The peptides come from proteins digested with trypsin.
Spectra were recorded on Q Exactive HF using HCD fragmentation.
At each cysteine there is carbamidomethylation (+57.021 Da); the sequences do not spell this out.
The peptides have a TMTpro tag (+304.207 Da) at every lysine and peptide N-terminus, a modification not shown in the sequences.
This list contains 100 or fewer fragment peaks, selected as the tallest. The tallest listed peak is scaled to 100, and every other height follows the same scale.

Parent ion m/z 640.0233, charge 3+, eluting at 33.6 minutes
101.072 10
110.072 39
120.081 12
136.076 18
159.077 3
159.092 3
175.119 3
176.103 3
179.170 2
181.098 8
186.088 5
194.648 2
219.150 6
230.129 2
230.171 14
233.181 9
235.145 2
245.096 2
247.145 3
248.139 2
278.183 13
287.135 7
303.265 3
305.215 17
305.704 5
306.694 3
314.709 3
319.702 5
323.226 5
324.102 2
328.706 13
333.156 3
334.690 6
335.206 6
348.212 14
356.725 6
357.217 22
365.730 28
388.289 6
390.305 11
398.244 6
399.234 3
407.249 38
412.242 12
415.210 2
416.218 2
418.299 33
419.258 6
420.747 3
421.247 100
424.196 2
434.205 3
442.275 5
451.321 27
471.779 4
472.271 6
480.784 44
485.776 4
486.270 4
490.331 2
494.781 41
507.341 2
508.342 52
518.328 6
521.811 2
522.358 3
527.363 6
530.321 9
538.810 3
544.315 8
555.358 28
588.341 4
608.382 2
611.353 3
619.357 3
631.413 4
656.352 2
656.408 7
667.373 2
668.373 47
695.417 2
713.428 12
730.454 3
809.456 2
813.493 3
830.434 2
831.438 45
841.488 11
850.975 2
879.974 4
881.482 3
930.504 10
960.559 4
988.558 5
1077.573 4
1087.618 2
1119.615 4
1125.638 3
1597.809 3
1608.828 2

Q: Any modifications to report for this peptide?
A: None to report.

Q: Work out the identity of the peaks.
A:
101.072  imm. Q
110.072  imm. H
120.081  imm. F
136.076  imm. Y
159.077  int. TG
186.088  int. GQ
219.150  int. FV-28
247.145  int. FV
278.183  b2^2
287.135  int. TGQ
305.215  cleaved tag
319.702  b3-18^2
324.102  int. YC
328.706  b3^2
333.156  int. GQF
334.690  y3^2
348.212  b4-18^2
357.217  b4^2
390.305  a1
412.242  b5-18^2
416.218  y4^2
418.299  b1
421.247  b5^2
424.196  int. HTGQ
434.205  int. TGQF
451.321  y1
485.776  b6-18^2
486.270  b6-17^2
490.331  y2-18
494.781  b6^2
508.342  y2
527.363  a2
544.315  b7^2
555.358  b2
656.408  b3
668.373  y3
695.417  b4-18
713.428  b4
813.493  a5
831.438  y4
841.488  b5
930.504  y5
960.559  a6
988.558  b6
1077.573  y6
1087.618  b7

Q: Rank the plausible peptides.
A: IHTGQFVYCGK, probability 99%

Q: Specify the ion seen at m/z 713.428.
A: The peak at m/z 713.428 is the ion b4, which here means the first 4 residues (IHTG), charge 1+.